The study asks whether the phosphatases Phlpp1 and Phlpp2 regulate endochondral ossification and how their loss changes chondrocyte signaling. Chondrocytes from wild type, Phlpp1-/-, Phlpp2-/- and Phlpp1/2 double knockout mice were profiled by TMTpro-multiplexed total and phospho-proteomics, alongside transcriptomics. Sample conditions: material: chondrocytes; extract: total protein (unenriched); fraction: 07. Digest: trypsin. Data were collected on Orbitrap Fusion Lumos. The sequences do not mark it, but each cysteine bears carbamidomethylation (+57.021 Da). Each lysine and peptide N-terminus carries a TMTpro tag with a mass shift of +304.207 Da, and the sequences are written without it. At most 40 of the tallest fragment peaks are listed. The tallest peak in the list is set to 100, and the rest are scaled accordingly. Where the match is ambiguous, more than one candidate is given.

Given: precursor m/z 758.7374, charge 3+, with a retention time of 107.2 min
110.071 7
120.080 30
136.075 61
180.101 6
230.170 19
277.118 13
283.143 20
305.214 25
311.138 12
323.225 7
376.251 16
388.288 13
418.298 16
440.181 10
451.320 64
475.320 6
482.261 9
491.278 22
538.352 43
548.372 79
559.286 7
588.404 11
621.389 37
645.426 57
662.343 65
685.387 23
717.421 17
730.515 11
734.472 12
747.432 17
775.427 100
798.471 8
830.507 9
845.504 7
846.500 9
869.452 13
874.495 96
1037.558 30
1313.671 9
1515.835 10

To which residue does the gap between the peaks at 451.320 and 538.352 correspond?
With a residue mass of 87.032, serine (S) matches the gap of 87.032.

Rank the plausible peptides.
1) AN(+0.98)GNLVYFEYIM(+15.99)SK (98%)

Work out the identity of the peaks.
120.080	imm. F
136.075	imm. Y
277.118	int. FE
283.143	int. YF-CO
305.214	tag ion
311.138	int. YF
376.251	b1
440.181	int. YFE
451.320	y1
491.278	b2
538.352	y2
621.389	y3-CH4SO
662.343	b4
685.387	y3
734.472	y4-CH4SO
747.432	a5
775.427	b5
798.471	y4
846.500	a6
874.495	b6
1037.558	b7
1313.671	b9

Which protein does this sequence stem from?
Prolyl 4-hydroxylase subunit alpha-1 (P4ha1, Q60715), residues 241 to 254.

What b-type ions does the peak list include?
b1, b2, b4, b5, b6, b7 and b9.

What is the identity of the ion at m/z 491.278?
The peak at m/z 491.278 is the ion b2, which here means the first 2 residues (AN), charge 1+.